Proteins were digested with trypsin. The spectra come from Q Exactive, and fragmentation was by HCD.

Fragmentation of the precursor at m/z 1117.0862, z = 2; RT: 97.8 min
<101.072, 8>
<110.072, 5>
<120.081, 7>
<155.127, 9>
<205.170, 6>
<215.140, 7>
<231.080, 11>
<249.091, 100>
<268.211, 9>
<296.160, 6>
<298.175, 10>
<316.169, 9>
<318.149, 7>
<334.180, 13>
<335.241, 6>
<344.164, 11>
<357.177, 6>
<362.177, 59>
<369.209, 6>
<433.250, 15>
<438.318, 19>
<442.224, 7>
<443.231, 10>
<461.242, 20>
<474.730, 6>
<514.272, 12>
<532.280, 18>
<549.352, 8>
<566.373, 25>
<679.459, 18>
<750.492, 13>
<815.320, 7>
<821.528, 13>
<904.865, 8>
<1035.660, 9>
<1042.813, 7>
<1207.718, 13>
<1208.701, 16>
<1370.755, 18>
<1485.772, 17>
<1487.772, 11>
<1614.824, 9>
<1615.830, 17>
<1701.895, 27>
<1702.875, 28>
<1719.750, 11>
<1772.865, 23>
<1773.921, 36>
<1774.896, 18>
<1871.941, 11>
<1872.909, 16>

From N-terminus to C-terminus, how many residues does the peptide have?
21 residues.

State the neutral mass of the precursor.
Using (m/z − 1.00728) × 2, the mass is 2232.158 Da.

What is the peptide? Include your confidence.
#1 M(ox)TLVASEDYGDTLAAIQGLLK(+8) (confidence 0.99)

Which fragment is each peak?
101.072 = Imm-Q; 155.127 = y1; 215.140 = int TL; 231.080 = b2-H2O; 249.091 = b2; 268.211 = y2; 298.175 = b3-CH4SO; 334.180 = a3; 344.164 = b3-H2O; 362.177 = b3; 433.250 = a4; 438.318 = y4; 443.231 = b4-H2O; 461.242 = b4; 514.272 = b5-H2O; 532.280 = b5; 549.352 = y5-NH3; 566.373 = y5; 679.459 = y6; 750.492 = y7; 821.528 = y8; 1035.660 = y10; 1207.718 = y12; 1370.755 = y13; 1614.824 = y15; 1615.830 = y15 iso1; 1701.895 = y16